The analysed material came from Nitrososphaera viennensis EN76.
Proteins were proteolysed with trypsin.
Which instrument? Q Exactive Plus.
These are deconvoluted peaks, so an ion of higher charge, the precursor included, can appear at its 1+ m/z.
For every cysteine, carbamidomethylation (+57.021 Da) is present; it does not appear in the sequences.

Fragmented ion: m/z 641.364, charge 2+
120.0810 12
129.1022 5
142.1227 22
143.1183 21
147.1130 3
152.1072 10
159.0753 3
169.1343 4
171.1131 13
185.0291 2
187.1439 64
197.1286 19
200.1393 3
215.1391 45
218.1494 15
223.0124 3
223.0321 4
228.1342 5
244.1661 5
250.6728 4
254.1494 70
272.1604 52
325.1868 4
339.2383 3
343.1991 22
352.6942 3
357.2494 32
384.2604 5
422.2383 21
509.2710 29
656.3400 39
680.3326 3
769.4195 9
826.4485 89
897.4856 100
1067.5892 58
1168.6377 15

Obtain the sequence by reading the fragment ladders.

Converting the precursor at m/z 641.364 (2+) to neutral mass gives 1280.713 Da.

Stepping through the y ions from the C-terminus, beginning from water plus a proton (19.018):
y1 147.1130: +128.0952 = K
y2 218.1494: +71.0364 = A
y4 422.2383: +204.0889 = a gap, perhaps F + G
y5 509.2710: +87.0327 = S
y6 656.3400: +147.0690 = F
y7 769.4195: +113.0795 = L/I
y8 826.4485: +57.0290 = G
y9 897.4856: +71.0371 = A
y11 1067.5892: +170.1036 = a gap, perhaps A + V, or G + L/I
y12 1168.6377: +101.0485 = T
From the end of the y ladder to the whole peptide (MH+): 113.08 = L/I

b ions, from the N-terminus, starting at a proton (1.007):
b2 215.1391: +214.1318 = a gap, perhaps L/I + T
b3 272.1604: +57.0213 = G

Given the precursor mass, the b ion at 272.1604 and the y ion at 897.4856 break bonds that are 113.08 apart: L/I

That gives LTGLAGLFS[204.0889]AK; these steps do not settle the rest. Any L could be I.

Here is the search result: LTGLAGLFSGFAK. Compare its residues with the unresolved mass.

GF accounts for the 204.0889 gap (calc. 204.090).
Its calculated mass is 1280.713 Da, and the precursor gives 1280.713.

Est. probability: 0.99
Marked peaks: 147.11: y1 +K; 218.15: y2 +A; 422.24: y4 +GF; 509.27: y5 +S; 656.34: y6 +F; 769.42: y7 +L; 826.45: y8 +G; 897.49: y9 +A; 1067.59: y11 +GL; 1168.64: y12 +T; 215.14: b2 +LT; 272.16: b3 +G; 129.10: y1-H2O; 200.14: y2-H2O; 197.13: b2-H2O; 254.15: b3-H2O; 187.14: a2; 244.17: a3; 143.12: int GL-CO; 159.08: int TG; 171.11: int GL; 343.20: int TGLA; 120.08: immonium F